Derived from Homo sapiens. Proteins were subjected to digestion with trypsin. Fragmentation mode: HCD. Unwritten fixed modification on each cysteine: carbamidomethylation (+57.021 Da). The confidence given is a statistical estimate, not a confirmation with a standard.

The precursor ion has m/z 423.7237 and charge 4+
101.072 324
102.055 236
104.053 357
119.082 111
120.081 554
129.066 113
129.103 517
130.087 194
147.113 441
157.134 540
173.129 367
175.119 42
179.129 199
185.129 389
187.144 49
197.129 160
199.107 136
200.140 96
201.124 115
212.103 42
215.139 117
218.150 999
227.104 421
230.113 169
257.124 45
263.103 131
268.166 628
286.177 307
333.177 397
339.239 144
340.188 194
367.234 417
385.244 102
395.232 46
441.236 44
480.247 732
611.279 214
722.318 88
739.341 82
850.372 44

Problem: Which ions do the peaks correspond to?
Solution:
147.11 y1
218.15 y2
333.18 y3
480.25 y4
611.28 y5
739.34 y6
185.13 b2
286.18 b3
385.24 b4
129.10 y1-H2O
130.09 y1-NH3
200.14 y2-H2O
201.12 y2-NH3
722.32 y6-NH3
850.37 y7-NH3
268.17 b3-H2O
367.23 b4-H2O
157.13 a2
187.14 int. LT-CO
197.13 int. VP
199.11 int. PE-CO
212.10 int. TQ-H2O
215.14 int. LT
227.10 int. PE
230.11 int. TQ
257.12 int. QQ
263.10 int. FD
340.19 int. PEL
441.24 int. PELT
101.07 immonium Q
102.06 immonium E
104.05 immonium M
120.08 immonium F

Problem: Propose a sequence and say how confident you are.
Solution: ALTVPELTQQMFDAK 0.99

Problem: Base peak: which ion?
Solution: The peak at m/z 218.150 is y2: the last 2 residues (AK), charge 1+.

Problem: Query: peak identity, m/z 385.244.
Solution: The peak at m/z 385.244 is b4: the first 4 residues (ALTV), charge 1+.

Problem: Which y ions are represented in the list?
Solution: y1, y2, y3, y4, y5 and y6.

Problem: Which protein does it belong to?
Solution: Tubulin beta-3 chain (TUBB3, Q13509), residues 283 to 297 (not unique: other genes encoding it, 2).